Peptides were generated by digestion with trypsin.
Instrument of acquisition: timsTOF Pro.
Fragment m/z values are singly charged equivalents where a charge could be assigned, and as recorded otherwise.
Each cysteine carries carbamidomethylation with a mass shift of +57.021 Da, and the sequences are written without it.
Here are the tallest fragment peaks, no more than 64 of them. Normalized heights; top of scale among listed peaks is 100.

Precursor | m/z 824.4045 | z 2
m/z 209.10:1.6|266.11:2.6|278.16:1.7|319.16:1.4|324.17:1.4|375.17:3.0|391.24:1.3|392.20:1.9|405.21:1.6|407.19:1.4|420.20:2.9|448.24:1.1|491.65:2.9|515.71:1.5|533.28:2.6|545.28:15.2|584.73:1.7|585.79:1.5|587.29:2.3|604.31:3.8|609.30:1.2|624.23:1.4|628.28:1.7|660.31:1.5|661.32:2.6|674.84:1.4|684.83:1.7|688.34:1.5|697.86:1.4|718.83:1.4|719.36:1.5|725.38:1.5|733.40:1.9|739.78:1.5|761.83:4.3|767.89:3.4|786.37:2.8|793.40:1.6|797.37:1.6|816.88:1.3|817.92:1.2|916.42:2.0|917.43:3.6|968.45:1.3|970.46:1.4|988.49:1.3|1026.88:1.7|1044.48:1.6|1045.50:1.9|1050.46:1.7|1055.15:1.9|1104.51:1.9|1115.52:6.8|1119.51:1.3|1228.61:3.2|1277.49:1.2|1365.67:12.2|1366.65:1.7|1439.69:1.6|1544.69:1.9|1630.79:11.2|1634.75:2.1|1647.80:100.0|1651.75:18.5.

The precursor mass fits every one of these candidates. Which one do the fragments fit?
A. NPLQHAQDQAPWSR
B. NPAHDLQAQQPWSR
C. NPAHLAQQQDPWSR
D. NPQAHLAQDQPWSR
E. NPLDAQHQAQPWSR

Chosen: C (NPAHLAQQQDPWSR).

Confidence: 0.99
Assignments:
266.11  b3-NH3
420.20  b4
448.24  y3
533.28  b5
545.28  y4
587.29  b6-NH3
604.31  b6
660.31  y5
674.84  y11-NH3 2+
684.83  b12-H2O 2+
916.42  y7
988.49  b9
1044.48  y8
1115.52  y9
1228.61  y10
1365.67  y11
1647.80  parent